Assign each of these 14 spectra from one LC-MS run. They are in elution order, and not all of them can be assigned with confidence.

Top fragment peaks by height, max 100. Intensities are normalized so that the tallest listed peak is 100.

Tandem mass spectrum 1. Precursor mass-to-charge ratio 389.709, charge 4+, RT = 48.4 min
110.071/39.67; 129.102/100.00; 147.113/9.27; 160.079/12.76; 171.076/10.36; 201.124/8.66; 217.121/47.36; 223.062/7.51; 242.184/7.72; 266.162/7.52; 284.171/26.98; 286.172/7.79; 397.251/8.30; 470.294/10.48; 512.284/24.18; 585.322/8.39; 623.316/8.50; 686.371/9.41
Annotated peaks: 147.113 y1 | 284.171 y2 | 397.251 y3 | 512.284 y4 | 129.102 y1-H2O | 266.162 y2-H2O | 623.316 y5-NH3 | 470.294 DLKI internal | 110.071 H immonium
Possible identities: {"MTDLKIDVQDLHK": "90%"}
Molecular formula: C67H114N18O22S
Bond coverage: 4 of 12
Neutral mass: 1554.807 Da

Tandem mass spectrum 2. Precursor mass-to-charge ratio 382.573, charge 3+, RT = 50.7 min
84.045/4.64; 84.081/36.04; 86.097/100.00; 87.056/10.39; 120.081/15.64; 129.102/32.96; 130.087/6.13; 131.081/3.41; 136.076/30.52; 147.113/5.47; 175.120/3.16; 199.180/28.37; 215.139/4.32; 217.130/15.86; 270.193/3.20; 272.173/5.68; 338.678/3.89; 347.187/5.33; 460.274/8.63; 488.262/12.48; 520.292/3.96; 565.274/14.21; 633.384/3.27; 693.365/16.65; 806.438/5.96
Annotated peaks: 175.120 y1 | 565.274 y4 | 693.365 y5 | 347.187 y5 2+ | 806.438 y6 | 460.274 y7 2+ | 338.678 y5-NH3 2+ | 199.180 a2 | 84.045 E-H2O immonium | 84.081 K-NH3 immonium | 86.097 L/I immonium | 87.056 N immonium | 120.081 F immonium
Possible identities: {"LILLKENFR": "99%"}
Molecular formula: C54H92N14O13
Bond coverage: 5 of 8
Neutral mass: 1144.697 Da

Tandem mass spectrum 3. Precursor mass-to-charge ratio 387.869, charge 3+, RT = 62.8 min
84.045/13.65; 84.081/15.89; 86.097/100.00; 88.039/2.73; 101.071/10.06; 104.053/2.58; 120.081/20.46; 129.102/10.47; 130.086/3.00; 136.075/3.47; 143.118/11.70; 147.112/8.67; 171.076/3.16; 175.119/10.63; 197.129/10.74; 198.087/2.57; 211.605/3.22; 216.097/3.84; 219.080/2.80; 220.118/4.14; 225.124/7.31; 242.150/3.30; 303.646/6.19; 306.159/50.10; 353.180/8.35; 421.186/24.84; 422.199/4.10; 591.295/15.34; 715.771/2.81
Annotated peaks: 175.119 y1 | 306.159 y2 | 421.186 y3 | 591.295 y5 | 225.124 b2-H2O | 353.180 b3-H2O | 198.087 QS-H2O internal | 216.097 QS internal | 242.150 LQ internal | 84.045 E-H2O immonium | 86.097 L/I immonium | 88.039 D immonium | 101.071 Q immonium | 104.053 M immonium
Possible identities: {"ELQSLGLDMR": "90%"}
Molecular formula: C48H84N14O17S
Bond coverage: 4 of 9
Neutral mass: 1160.585 Da

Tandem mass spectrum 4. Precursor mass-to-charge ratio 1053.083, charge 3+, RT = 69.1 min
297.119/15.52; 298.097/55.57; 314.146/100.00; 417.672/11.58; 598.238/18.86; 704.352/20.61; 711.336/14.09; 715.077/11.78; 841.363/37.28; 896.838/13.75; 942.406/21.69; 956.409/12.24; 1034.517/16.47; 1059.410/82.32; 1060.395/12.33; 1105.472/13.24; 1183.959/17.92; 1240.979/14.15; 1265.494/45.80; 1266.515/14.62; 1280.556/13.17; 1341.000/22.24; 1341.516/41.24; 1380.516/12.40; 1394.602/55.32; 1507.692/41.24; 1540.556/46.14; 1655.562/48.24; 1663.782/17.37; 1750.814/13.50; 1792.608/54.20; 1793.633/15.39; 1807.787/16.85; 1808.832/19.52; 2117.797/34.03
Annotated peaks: 841.363 y6 | 942.406 y7 | 1105.472 y8 | 1265.494 y9 | 1380.516 y10 | 1540.556 y11 | 1655.562 y12 | 896.838 y13 2+ | 2117.797 y16 | 1059.410 y16 2+ | 1240.979 y19 2+ | 1341.000 y21 2+ | 314.146 b3 | 297.119 b3-NH3
Possible identities: {"NAQYAEDFTPLDHDC[+57.0215]DC[+57.0215]YTC[+57.0215]QNYTR": "99%"}
Molecular formula: C131H185N37O49S3
Bond coverage: 12 of 24
Neutral mass: 3156.227 Da
Probable co-eluting peptide: C[+57.0215]HGSGVINMDTQTPLGMMR (2+, m/z 1052.97): 298.097 b2 | 598.238 b6 | 704.352 y6 | 956.409 b9 | 1507.692 y13 | 1663.782 y15 | 1750.814 y16

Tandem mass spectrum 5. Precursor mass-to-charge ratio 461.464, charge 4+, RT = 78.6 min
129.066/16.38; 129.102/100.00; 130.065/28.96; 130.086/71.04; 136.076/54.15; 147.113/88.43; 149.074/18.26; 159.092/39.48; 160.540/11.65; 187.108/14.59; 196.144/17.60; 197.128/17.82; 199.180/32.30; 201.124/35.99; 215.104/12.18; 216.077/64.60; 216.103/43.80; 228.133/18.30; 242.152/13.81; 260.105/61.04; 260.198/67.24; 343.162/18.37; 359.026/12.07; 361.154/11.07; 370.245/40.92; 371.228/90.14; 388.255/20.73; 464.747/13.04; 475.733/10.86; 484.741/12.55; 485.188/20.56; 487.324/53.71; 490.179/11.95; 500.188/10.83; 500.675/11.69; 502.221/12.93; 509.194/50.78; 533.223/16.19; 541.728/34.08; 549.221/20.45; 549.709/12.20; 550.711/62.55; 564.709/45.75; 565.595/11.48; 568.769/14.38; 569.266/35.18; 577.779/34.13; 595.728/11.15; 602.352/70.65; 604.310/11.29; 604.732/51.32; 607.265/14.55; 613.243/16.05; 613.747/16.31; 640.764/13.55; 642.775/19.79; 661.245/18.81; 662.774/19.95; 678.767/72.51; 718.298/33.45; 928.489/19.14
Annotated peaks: 147.113 y1 | 228.133 b2 | 343.162 b3 | 129.102 y1-H2O | 130.086 y1-NH3 | 577.779 y9-H2O 2+ | 136.076 Y immonium
Possible identities: {"QVDEQAYM[+15.9949]EDLRAMK": "45%", "QVDEQAYMEDLRAM[+15.9949]K": "10%"}
Same sequence; the site is what is uncertain.
Neutral mass: 1841.827 Da

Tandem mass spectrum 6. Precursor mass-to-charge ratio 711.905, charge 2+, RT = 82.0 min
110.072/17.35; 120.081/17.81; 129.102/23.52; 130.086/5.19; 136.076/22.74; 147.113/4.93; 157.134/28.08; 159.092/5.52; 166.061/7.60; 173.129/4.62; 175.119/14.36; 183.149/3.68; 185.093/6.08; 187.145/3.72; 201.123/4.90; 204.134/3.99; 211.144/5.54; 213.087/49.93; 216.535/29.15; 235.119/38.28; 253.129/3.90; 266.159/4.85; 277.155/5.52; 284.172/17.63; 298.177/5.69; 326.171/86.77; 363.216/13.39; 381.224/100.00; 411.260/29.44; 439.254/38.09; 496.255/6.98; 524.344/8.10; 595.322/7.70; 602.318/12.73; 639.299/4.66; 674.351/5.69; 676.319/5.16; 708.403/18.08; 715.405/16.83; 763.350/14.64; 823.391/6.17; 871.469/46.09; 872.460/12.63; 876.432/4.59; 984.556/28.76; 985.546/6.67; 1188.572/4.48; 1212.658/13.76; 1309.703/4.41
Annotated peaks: 147.113 y1 | 284.172 y2 | 381.224 y3 | 496.255 y4 | 595.322 y5 | 708.403 y6 | 871.469 y7 | 984.556 y8 | 1212.658 y10 | 1309.703 y11 | 211.144 b2 | 326.171 b3 | 439.254 b4 | 715.405 b6 | 129.102 y1-H2O | 130.086 y1-NH3 | 266.159 y2-H2O | 363.216 y3-H2O | 183.149 a2 | 298.177 a3 | 411.260 a4 | 185.093 PD-CO internal | 213.087 PD internal | 235.119 PH internal | 277.155 IY internal | 602.318 PDIIY internal | 110.072 H immonium | 136.076 Y immonium
Possible identities: {"IPDIIYIVDPHK": "99%"}
Molecular formula: C68H107N15O18
Bond coverage: 11 of 11
Neutral mass: 1421.795 Da

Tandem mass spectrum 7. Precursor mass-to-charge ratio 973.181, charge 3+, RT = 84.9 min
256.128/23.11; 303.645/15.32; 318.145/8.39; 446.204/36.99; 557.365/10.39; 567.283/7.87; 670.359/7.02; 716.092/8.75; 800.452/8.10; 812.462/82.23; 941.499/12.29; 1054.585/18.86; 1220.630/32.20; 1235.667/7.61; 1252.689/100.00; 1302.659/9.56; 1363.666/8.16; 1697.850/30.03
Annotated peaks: 812.462 y7 | 941.499 y8 | 1054.585 y9 | 1252.689 y11 | 1220.630 b11 | 1235.667 y11-NH3 | 256.128 b3-H2O | 318.145 PGY internal | 446.204 PGYQ internal | 567.283 PNNLQ internal
Possible identities: {"VSSFNETTIKIPGYQPTIEPNNLQVK": "60%"}
Neutral mass: 2916.521 Da

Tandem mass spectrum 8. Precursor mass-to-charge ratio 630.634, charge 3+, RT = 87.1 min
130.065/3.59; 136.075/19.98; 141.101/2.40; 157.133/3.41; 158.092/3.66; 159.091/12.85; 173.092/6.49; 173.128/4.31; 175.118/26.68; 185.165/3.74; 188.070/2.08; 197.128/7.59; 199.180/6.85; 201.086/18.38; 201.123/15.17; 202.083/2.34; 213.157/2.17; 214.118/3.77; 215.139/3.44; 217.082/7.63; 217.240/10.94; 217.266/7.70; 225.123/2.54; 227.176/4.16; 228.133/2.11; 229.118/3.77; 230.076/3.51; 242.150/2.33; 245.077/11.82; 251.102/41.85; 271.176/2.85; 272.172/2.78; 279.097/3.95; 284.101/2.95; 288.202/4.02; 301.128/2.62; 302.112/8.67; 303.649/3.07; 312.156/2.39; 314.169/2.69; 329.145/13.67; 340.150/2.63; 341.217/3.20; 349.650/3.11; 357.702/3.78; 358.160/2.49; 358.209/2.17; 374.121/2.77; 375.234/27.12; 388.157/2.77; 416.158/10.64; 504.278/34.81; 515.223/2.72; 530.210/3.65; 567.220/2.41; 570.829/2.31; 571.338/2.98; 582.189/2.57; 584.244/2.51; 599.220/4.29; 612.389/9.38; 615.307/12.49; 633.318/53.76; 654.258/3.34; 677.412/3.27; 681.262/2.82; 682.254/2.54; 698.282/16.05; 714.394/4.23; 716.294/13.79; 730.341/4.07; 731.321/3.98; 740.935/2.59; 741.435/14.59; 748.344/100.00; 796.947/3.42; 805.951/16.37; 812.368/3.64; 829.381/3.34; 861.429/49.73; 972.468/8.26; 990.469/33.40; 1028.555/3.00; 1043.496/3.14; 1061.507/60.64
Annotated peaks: 175.118 y1 | 288.202 y2 | 375.234 y3 | 504.278 y4 | 633.318 y5 | 748.344 y6 | 861.429 y7 | 990.469 y8 | 1061.507 y9 | 214.118 b2 | 329.145 b3 | 515.223 b4 | 716.294 b6 | 829.381 b7 | 158.092 y1-NH3 | 271.176 y2-NH3 | 358.209 y3-NH3 | 615.307 y5-H2O | 730.341 y6-H2O | 731.321 y6-NH3 | 972.468 y8-H2O | 1043.496 y9-H2O | 698.282 b6-H2O | 173.092 AE-CO internal | 173.128 SI-CO internal | 201.086 AE internal | 201.123 SI internal | 202.083 NS internal | 217.082 ES internal | 229.118 ID internal | 230.076 ND internal | 245.077 DE internal | 301.128 WN internal | 302.112 DW internal | 314.169 IAE internal | 340.150 EID-H2O internal | 358.160 EID internal | 374.121 DEE internal | 416.158 NDW internal | 159.091 W immonium
Possible identities: {"VNDWNSIAEIDEESIR": "99%"}
Molecular formula: C80H124N22O31
Bond coverage: 13 of 15
Neutral mass: 1888.880 Da

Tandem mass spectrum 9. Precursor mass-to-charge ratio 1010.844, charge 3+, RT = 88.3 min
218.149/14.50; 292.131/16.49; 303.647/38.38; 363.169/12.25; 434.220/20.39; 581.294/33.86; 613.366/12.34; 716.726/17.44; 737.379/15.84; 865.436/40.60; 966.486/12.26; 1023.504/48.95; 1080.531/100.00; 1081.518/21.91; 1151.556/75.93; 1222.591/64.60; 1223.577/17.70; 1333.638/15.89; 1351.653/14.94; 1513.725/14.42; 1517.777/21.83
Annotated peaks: 218.149 y2 | 434.220 y4 | 581.294 y5 | 737.379 y7 | 865.436 y9 | 966.486 y10 | 1023.504 y11 | 1080.531 y12 | 1151.556 y13 | 1222.591 y14 | 1513.725 y16 | 613.366 b7 | 1517.777 b16 | 1333.638 y15-NH3
Possible identities: {"GKTIAAAQYASGADVIYQAAGGTGAGVFSEAK": "90%"}
Molecular formula: C133H208N36O45
Bond coverage: 12 of 31
Neutral mass: 3029.510 Da

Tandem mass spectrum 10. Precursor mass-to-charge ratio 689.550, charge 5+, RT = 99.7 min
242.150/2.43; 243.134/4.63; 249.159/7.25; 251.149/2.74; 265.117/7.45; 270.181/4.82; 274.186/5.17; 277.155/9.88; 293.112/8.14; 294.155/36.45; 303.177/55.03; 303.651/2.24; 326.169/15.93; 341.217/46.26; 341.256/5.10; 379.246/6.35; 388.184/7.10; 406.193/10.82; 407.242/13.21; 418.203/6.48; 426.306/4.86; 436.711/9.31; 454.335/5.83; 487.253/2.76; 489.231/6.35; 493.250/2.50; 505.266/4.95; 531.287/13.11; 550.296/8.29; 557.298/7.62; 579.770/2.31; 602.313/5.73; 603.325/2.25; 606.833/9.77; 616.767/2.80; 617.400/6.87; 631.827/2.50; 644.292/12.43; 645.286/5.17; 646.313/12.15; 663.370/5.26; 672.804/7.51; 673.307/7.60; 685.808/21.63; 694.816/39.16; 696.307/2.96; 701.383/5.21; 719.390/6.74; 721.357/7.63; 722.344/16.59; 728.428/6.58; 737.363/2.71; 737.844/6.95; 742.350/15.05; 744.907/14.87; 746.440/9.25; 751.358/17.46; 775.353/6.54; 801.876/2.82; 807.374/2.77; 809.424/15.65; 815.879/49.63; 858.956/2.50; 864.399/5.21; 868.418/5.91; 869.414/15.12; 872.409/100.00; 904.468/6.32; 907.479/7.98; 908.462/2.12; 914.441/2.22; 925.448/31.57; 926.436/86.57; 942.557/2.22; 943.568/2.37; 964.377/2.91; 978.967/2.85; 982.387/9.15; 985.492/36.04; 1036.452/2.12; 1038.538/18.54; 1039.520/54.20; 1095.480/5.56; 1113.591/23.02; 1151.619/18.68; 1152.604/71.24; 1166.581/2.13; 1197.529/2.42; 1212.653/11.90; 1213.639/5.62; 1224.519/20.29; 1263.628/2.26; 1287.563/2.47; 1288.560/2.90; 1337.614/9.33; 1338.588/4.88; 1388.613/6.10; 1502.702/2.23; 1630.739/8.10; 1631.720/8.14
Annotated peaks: 303.177 y2 | 418.203 y3 | 531.287 y4 | 646.313 y5 | 775.353 y6 | 388.184 y6 2+ | 872.409 y7 | 436.711 y7 2+ | 985.492 y8 | 493.250 y8 2+ | 1113.591 y9 | 557.298 y9 2+ | 1212.653 y10 | 606.833 y10 2+ | 663.370 y11 2+ | 744.907 y12 2+ | 809.424 y13 2+ | 858.956 y14 2+ | 907.479 y15 2+ | 294.155 b3 | 407.242 b4 | 579.770 b10 2+ | 1287.563 b11 | 644.292 b11 2+ | 1388.613 b12 | 694.816 b12 2+ | 751.358 b13 2+ | 1630.739 b14 | 815.879 b14 2+ | 864.399 b15 2+ | 685.808 b12-H2O 2+ | 742.350 b13-H2O 2+ | 807.374 b14-NH3 2+ | 379.246 a4 | 243.134 LE internal | 249.159 YL-CO internal | 251.149 HI internal | 265.117 EY-CO internal | 277.155 YL internal | 293.112 EY internal | 326.169 EPV internal | 341.256 LVK internal | 406.193 EYL internal | 454.335 LVKL internal | 489.231 PVEY internal | 505.266 VEYL internal | 602.313 PVEYL internal | 701.383 PVEYLV internal | 1288.560 b11 isotope
Possible identities: {"VGHIGMYRDEETLEPVEYLVKLPEDIDQR": "99%"}
Molecular formula: C152H239N39O50S
Bond coverage: 20 of 28
Neutral mass: 3442.714 Da

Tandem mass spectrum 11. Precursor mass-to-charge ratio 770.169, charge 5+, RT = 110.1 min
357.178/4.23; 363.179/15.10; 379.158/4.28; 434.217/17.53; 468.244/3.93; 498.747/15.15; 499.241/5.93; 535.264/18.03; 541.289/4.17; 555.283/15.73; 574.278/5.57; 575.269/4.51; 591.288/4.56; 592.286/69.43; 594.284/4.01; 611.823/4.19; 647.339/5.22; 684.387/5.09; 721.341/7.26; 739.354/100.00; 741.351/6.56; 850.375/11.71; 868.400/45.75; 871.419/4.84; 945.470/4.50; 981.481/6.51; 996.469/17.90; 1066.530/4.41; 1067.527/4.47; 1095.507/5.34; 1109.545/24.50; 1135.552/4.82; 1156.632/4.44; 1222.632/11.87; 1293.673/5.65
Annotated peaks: 363.179 y3 | 434.217 y4 | 535.264 y5 | 592.286 y6 | 739.354 y7 | 868.400 y8 | 981.481 y9 | 1095.507 y10 | 996.469 b8 | 498.747 b8 2+ | 1109.545 b9 | 555.283 b9 2+ | 1222.632 b10 | 611.823 b10 2+ | 1293.673 b11 | 647.339 b11 2+ | 1135.552 b19 2+ | 574.278 y6-H2O | 575.269 y6-NH3 | 721.341 y7-H2O | 850.375 y8-H2O | 357.178 NLE internal | 379.158 YTN internal
Possible identities: {"LPDYLHQELLAMDEKTKEDAFYTNLEFGTAGMR": "90%"}
Molecular formula: C171H260N42O55S2
Bond coverage: 13 of 32
Neutral mass: 3845.809 Da

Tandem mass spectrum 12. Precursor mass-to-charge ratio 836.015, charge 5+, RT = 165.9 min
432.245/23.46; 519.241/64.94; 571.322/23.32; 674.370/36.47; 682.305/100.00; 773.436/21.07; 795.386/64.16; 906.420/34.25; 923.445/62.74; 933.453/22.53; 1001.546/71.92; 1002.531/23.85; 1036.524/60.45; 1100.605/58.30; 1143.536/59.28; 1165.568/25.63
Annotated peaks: 519.241 y5 | 682.305 y6 | 795.386 y7 | 923.445 y8 | 1036.524 y9 | 1165.568 y10 | 1143.536 b12 | 906.420 y8-NH3
Possible identities: {"KIAVDAMGGDNAPQAIVEGVNQALADFSDIEIQLYGDEAK": "60%"}
Neutral mass: 4175.039 Da

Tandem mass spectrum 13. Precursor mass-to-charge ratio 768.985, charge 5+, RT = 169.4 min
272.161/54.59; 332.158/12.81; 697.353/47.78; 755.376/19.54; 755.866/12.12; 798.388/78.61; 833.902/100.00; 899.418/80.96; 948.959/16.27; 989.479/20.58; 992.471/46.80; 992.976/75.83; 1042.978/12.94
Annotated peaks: 989.479 y8 | 697.353 y11 2+ | 798.388 y13 2+ | 833.902 y14 2+ | 899.418 y15 2+ | 948.959 y16 2+ | 992.471 y17 2+ | 272.161 b3 | 992.976 y17 2+ isotope
Possible identities: {"TVALSGLDTLSHALESYVSVMASDFTRPWSMEAIR": "60%"}
Neutral mass: 3839.889 Da

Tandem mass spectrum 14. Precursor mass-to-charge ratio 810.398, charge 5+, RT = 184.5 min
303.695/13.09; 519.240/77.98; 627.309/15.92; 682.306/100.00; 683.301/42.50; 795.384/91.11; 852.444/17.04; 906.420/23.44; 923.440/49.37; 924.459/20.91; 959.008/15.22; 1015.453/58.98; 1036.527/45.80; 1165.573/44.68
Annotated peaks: 519.240 y5 | 682.306 y6 | 795.384 y7 | 923.440 y8 | 1036.527 y9 | 1165.573 y10 | 1015.453 b11 | 906.420 y8-NH3
Possible identities: {"IAVDAMGGDNAPQAIVEGVNQALADFSDIEIQLYGDEAK": "60%"}
Neutral mass: 4046.954 Da

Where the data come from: Species: Streptococcus mutans serotype C. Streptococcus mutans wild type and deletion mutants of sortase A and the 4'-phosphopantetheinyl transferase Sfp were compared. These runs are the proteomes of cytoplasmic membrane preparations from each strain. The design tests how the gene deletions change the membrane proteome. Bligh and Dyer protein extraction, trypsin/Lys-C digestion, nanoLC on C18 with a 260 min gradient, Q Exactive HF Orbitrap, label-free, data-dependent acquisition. Sample conditions: material: cytoplasmic membrane; medium: Terleckyj defined medium; genotype: srtA deletion. Protease for the digest: trypsin. The spectra were recorded on Q Exactive HF.